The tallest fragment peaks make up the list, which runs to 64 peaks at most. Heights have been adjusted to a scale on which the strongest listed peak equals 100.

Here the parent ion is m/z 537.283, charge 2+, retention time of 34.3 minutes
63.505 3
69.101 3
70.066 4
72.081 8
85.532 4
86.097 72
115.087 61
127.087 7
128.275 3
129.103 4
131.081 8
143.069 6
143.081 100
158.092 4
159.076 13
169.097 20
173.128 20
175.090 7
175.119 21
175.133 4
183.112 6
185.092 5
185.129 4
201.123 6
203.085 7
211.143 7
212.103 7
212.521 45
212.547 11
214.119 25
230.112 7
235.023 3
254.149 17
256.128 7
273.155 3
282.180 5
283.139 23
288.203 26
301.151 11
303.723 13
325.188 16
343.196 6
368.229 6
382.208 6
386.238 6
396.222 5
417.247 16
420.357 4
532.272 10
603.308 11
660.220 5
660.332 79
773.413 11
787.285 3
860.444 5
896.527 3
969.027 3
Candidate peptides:
  AAASLGADEIR, probability 0.99
PTMs: none
Chemical formula: C44H76N14O17
Share of listed intensity explained: 69%
Bonds covered: 9 of 10
Source protein: Thiamine diphosphokinase (thiN, A0A3F3H830)
Protein positions: 87-97
Observed mass: 1072.551 Da
Stretches of unproven order: none
Fragment matches: y1 175.119, y2 288.203, y3 417.247, y4 532.272, y5 603.308, y6 660.332, y7 773.413, y8 860.444, b2 143.081, b3 214.119, b4 301.151, y1-NH3 158.092, b4-H2O 283.139, b5-H2O 396.222, a2 115.087, a4 273.155, int AS-CO 131.081, int AS 159.076, int SL-CO 173.128, int SL-H2O 183.112, int SL 201.123, int AAS-H2O 212.103, int AAS 230.112, int AASL 343.196, Imm-L/I 86.097

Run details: The sample under study is from Fructobacillus tropaeoli. Sample conditions: strain: CRL 2034; material: cell-free extract; medium: MRSf; time: 24 h growth; extract: size-exclusion chromatography selenium peak fraction, trypsin digest. Proteins were digested with trypsin. Acquired on Q Exactive HF with HCD.